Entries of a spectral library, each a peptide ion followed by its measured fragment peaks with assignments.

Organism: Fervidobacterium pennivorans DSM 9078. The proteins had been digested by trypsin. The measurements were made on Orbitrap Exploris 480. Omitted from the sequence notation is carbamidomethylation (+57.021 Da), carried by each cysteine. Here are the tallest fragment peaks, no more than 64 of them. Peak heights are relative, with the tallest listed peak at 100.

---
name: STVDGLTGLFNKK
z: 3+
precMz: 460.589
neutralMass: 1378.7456
mz_values: [120.081, 129.102, 130.065, 130.086, 136.076, 143.081, 143.118, 147.113, 157.133, 159.091, 161.092, 171.077, 171.113, 173.128, 175.118, 185.129, 185.164, 187.111, 187.144, 189.087, 199.181, 201.123, 207.113, 215.101, 215.139, 226.553, 243.135, 249.159, 260.196, 272.124, 272.161, 275.207, 286.139, 306.153, 308.156, 339.687, 389.251, 404.242, 420.202, 489.298, 533.285, 534.287, 536.319, 546.806, 596.342, 641.291, 642.291, 649.403, 661.346, 703.391, 704.393, 706.420, 719.391, 721.317, 736.425, 749.381, 755.380, 764.385, 765.436, 790.376, 807.472, 818.464, 977.576, 1092.597]
intensity_values: [32, 80, 10, 20, 100, 34, 21, 34, 32, 14, 40, 8, 8, 37, 20, 7, 10, 8, 64, 27, 8, 16, 13, 10, 27, 15, 12, 23, 13, 19, 16, 10, 6, 6, 12, 10, 10, 10, 8, 10, 14, 15, 17, 14, 8, 15, 20, 7, 8, 18, 54, 34, 7, 6, 11, 9, 7, 7, 9, 7, 42, 7, 9, 12]
assignment: ["immonium F", "y1-H2O", null, "y1-NH3", null, null, null, "y1", null, null, "a2", "b2-H2O", null, null, null, null, null, null, null, "b2", null, null, null, null, null, null, null, null, null, "int(VDG)", "int(GLT)", "y2", "int(DGL)", null, null, null, "y3", "y7++", null, null, null, null, "y4", "y10++", "y11++", null, null, "y5", null, null, null, "y6", null, null, null, null, null, null, null, null, "y7", null, "y9", "y10"]
Match confidence: high

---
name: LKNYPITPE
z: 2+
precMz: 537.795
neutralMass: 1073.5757
mz_values: [120.081, 129.102, 129.113, 133.043, 136.076, 147.112, 148.060, 171.113, 173.129, 175.119, 177.103, 179.048, 183.149, 185.092, 199.108, 201.123, 211.145, 215.140, 226.119, 226.534, 226.566, 227.102, 233.166, 242.187, 244.129, 245.113, 249.160, 250.118, 257.161, 258.146, 261.125, 261.157, 275.171, 276.102, 277.155, 278.113, 294.182, 299.063, 300.062, 312.193, 346.162, 356.230, 373.174, 375.167, 388.256, 434.204, 450.269, 502.263, 519.292, 556.298, 590.348, 602.334, 620.342, 652.334, 717.405, 729.423, 760.457, 802.486, 812.469, 830.479, 875.481, 876.495, 944.514, 962.516]
intensity_values: [8, 24, 2, 2, 8, 5, 2, 2, 9, 4, 2, 2, 5, 4, 4, 6, 5, 2, 2, 5, 11, 2, 3, 4, 3, 100, 5, 3, 3, 4, 2, 9, 3, 4, 2, 3, 6, 3, 2, 6, 10, 4, 2, 2, 3, 7, 2, 2, 3, 3, 5, 2, 3, 2, 3, 2, 5, 3, 2, 4, 7, 2, 2, 9]
assignment: [null, null, null, null, "immonium Y", null, "y1", null, null, null, null, null, null, null, null, null, null, null, null, null, null, "y2-H2O", null, "b2", null, "y2", null, null, null, null, null, null, null, null, null, null, "int(PIT-H2O)", null, null, "int(PIT)", "y3", "b3", null, "int(NYP)", null, null, null, "b4-NH3", "b4", "y5", null, null, null, null, null, "b6", null, "a7", "b7-H2O", "b7", null, null, null, null]
Match confidence: high